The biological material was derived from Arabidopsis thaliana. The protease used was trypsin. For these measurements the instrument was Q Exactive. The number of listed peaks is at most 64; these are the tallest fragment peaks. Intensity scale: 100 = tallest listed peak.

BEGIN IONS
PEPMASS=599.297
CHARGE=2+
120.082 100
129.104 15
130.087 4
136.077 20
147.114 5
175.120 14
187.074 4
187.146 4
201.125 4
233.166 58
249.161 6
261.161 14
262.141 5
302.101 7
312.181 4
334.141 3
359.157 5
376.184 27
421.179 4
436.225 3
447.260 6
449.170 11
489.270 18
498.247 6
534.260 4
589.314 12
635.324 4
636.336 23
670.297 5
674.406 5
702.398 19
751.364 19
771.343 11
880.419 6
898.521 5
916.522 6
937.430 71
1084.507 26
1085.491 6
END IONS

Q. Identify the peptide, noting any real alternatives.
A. IFGEDFLNDK
Assignment confidence: very strong, 99%

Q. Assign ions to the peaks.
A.
F immonium 120.082
y1-H2O 129.104
y1-NH3 130.087
y1 147.114
internal GE 187.074
a2 233.166
b2 261.161
y2 262.141
internal GED 302.101
internal FGE 334.141
y3-NH3 359.157
y3 376.184
internal FGED 449.170
y4 489.270
y5 636.336
y6 751.364
y7 880.419
y8 937.430
y9 1084.507

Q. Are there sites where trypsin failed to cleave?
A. Missed cleavages: none.

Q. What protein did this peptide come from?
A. Protein disulfide isomerase-like 1-4 (PDIL1-4, Q9FF55), residues 416 to 425; the same sequence is also encoded elsewhere (other genes: 1).

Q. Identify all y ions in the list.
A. y1, y2, y3, y4, y5, y6, y7, y8 and y9.

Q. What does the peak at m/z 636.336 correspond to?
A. The ion at m/z 636.336 is y5, corresponding to the last 5 residues (FLNDK), charge 1+.